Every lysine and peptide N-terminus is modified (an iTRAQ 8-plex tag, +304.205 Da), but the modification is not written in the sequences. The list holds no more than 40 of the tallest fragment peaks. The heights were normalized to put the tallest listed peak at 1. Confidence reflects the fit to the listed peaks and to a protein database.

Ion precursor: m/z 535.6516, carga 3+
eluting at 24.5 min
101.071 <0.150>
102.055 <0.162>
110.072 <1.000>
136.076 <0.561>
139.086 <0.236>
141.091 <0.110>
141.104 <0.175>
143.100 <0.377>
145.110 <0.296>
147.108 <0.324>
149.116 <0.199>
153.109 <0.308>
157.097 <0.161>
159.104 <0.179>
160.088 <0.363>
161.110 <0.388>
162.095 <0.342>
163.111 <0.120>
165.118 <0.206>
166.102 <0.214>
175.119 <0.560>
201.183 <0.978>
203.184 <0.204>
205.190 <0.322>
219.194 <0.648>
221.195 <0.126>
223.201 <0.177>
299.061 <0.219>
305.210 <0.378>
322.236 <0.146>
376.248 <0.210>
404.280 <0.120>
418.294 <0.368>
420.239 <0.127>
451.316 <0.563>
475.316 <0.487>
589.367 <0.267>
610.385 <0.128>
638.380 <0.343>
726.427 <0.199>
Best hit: LGYIQHTITVR
P(correct): 99%
Other possibilities: none found
Molecular formula: C66[13C]7H121N20[15N]O19 | Precursor error: -1.4 ppm | Cleavages seen: 6 of 10 | Measured neutral mass: 1603.933 Da
Explained peaks:
101.071,Imm-Q
110.072,Imm-H
136.076,Imm-Y
175.119,y1
305.210,intact tag
418.294,b1
475.316,b2
589.367,y5
610.385,a3
638.380,b3
726.427,y6

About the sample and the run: Sample source (organism): Acanthochromis polyacanthus. Sample conditions: material: whole brain; time: juvenile, 5 weeks old; extract: protein, tryptic peptides, SCX fractionated; mixed channels: control and elevated CO2 (short-term, long-term, inter-generational) for sensitive and tolerant parental phenotypes. The protein sample was treated with trypsin for digestion. The instrument was Q Exactive HF.